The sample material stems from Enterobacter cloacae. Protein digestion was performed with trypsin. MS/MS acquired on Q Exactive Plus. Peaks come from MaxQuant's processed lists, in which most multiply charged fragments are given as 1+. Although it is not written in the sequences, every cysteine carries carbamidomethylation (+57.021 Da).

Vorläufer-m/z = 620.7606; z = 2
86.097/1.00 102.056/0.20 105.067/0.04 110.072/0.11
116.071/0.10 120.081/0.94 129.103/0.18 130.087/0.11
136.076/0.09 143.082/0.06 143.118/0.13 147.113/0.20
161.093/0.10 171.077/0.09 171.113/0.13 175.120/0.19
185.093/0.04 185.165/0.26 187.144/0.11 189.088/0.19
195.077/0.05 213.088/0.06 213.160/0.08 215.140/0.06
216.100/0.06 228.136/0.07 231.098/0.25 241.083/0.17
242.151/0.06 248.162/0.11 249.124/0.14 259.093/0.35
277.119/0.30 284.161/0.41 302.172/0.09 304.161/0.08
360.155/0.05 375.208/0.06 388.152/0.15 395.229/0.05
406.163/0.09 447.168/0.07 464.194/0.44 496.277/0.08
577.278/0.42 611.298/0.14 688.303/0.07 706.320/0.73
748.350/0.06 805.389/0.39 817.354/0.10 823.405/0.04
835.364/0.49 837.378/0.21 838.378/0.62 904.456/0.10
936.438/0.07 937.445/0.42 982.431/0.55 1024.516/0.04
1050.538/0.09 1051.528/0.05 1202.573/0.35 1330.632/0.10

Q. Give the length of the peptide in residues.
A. Number of residues: 9.

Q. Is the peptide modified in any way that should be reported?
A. No reportable modification.

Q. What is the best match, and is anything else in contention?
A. EEFEEICER (99%)

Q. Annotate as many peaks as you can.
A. y1 175.120; y2 304.161; y3 464.194; y4 577.278; y5 706.320; y6 835.364; y7 982.431; b2 259.093; b3 406.163; y3-NH3 447.168; y5-H2O 688.303; y6-H2O 817.354; b2-H2O 241.083; b3-H2O 388.152; a1 102.056; a2 231.098; int. EF-CO 249.124; int. EF 277.119; L/I immonium 86.097; F immonium 120.081

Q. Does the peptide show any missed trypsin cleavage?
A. None were missed.

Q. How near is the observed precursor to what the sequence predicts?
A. The calculated m/z equals 620.7612; accordingly, the error equals -0.9 ppm.

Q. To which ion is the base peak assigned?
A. You are looking at L/I immonium at m/z 86.097, which corresponds to the immonium ion of leucine or isoleucine.

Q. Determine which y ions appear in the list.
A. y1, y2, y3, y4, y5, y6 and y7.